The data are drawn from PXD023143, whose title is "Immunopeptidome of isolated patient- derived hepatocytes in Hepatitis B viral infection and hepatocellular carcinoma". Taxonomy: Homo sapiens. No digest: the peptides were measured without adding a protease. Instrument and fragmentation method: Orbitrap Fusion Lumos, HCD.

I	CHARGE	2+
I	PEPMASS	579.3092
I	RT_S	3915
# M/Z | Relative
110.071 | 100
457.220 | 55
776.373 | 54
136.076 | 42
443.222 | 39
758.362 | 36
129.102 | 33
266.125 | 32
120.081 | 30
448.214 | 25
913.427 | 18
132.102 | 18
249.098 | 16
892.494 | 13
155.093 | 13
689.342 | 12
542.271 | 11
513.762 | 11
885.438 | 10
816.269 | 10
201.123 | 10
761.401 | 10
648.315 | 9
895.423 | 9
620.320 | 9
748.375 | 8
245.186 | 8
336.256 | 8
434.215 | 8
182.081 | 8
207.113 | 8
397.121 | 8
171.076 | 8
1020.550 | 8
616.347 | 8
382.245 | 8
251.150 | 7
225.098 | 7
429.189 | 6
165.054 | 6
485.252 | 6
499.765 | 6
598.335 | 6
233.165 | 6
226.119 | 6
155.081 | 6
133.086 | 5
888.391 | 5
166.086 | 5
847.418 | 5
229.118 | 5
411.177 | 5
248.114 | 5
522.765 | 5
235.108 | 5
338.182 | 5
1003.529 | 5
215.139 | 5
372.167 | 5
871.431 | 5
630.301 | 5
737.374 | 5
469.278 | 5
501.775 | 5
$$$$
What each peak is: 110.07 imm H, 120.08 imm F, 132.10 y1, 136.08 imm Y, 207.11 int(FS-CO), 225.10 int(SH), 235.11 int(FS), 245.19 y2, 248.11 b2-H2O, 249.10 b2-NH3, 251.15 int(HI), 266.13 b2, 338.18 int(SHI), 372.17 int(FSH), 382.25 y3, 411.18 b3-H2O, 429.19 b3, 448.21 b7-H2O^2+, 457.22 b7^2+, 469.28 y4, 485.25 int(IFSH), 501.78 y8-H2O^2+, 513.76 b8^2+, 542.27 b4, 598.34 y5-H2O, 616.35 y5, 689.34 b5, 748.38 a6, 758.36 b6-H2O, 776.37 b6, 885.44 a7, 892.49 y7, 895.42 b7-H2O, 913.43 b7, 1003.53 y8-NH3, 1020.55 y8
Match: HQYIFSHIL
Confidence: high, 99%
Matched intensity: 71%; Bonds covered: 8 of 8; Protein: Endoribonuclease Dicer (DICER1, Q9UPY3); Species: Homo sapiens; Measured neutral mass: 1156.604 Da; Residues whose order the peaks leave open: none